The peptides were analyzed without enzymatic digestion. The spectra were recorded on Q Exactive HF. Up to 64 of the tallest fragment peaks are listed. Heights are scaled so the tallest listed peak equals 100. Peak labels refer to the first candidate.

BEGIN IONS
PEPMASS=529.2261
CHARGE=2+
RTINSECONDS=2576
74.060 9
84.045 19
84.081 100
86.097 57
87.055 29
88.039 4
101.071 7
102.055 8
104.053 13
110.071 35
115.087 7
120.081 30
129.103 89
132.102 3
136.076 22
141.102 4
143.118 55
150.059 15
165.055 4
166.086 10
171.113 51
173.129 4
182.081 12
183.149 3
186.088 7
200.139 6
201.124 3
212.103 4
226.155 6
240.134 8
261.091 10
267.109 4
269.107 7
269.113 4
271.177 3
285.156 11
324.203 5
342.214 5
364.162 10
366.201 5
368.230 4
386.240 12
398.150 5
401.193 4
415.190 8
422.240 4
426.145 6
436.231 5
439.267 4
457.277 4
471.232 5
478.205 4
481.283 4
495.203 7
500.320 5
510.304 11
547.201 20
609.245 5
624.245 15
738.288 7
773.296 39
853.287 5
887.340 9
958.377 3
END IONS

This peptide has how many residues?
Number of residues: 9.

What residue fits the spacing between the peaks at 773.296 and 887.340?
The gap is 114.044, which matches asparagine (N), residue mass 114.043.

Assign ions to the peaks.
84.045 immonium E-H2O, 87.055 immonium N, 102.055 immonium E, 104.053 immonium M, 110.071 immonium H, 143.118 a2, 150.059 y1, 171.113 b2, 261.091 y2-H2O, 285.156 b3, 364.162 PEH internal, 398.150 EHM internal, 478.205 NPEH internal, 495.203 PEHM internal, 547.201 y4, 624.245 PEHME internal, 773.296 y6, 887.340 y7, 958.377 y8

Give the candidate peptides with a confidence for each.
VANPEHMEM (prob. 0.99)